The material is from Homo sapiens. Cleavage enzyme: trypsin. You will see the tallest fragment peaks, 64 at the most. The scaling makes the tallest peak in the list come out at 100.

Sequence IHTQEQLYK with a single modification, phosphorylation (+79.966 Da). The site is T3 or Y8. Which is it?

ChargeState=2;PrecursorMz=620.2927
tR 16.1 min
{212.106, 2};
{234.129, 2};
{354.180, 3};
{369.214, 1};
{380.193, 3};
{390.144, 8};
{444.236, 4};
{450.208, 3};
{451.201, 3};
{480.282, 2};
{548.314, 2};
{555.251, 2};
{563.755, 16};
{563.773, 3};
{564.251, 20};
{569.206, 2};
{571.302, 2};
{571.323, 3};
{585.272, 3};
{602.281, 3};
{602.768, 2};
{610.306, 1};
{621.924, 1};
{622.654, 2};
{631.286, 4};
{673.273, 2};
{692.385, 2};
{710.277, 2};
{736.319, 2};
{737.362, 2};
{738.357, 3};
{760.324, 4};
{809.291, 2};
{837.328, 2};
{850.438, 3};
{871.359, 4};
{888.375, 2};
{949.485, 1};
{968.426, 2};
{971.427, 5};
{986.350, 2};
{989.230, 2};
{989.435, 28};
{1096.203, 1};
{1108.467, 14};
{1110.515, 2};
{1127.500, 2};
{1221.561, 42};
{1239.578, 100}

The answer is Y8, corresponding to IHTQEQLY(ph)K. The evidence from y2 at 390.144, y4 at 631.286 and y5 at 760.324 fits Y8 and not T3.

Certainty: 99%
Ion assignments: {"prec": 1239.578, "y7": 989.435, "y8 2+ 13C": 564.251, "y8 2+": 563.755, "y8-H2O": 1108.467, "y2": 390.144, "y7-H2O": 971.427, "y4": 631.286, "y5": 760.324, "y6-NH3": 871.359, "b7": 850.438, "y6": 888.375, "prec-H3PO4 2+": 571.302, "b6": 737.362}